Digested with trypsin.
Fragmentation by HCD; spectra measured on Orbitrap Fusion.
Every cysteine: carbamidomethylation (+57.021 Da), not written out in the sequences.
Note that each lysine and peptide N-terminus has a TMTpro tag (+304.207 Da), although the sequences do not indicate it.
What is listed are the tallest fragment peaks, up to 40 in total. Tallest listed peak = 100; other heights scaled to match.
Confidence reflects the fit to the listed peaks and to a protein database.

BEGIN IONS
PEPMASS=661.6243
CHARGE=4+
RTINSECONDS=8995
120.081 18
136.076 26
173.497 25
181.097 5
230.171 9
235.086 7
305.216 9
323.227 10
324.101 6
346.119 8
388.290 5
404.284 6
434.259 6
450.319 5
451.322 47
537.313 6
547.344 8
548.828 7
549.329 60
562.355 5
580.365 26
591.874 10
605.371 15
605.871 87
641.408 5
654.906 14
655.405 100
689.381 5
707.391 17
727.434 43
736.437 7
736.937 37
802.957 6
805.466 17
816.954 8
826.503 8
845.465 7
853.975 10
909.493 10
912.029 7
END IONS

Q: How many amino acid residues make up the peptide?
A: The peptide has 15 residues.

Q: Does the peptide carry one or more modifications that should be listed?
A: None to report.

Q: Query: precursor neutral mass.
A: 2642.468 Da, found by subtracting 1.00728 from the m/z and multiplying the difference by 4.

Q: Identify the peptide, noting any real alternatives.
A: KSSGEIVYCGQVFEK
Probability: 0.99

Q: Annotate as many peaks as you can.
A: 451.322 is y1, 580.365 is y2, 727.434 is y3, 826.503 is y4, 549.329 is b5(2+), 605.871 is b6(2+), 655.405 is b7(2+), 736.937 is b8(2+), 816.954 is b9(2+), 845.465 is b10(2+), 909.493 is b11(2+), 562.355 is y2-H2O, 324.101 is int(YC), 346.119 is int(CGQ), 120.081 is imm. F, 136.076 is imm. Y, 305.216 is intact tag

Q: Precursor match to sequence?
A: The calculated m/z is 661.6213, so the error is +4.6 ppm.

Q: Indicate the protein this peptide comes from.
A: Large ribosomal subunit protein eL20 (Rpl18a, P62717), residues 56 to 70.

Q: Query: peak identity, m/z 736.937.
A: The peak at m/z 736.937 comes from b8(2+), that is, the first 8 residues (KSSGEIVY), charge 2+.

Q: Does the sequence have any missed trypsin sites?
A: The peptide has 1, after K1.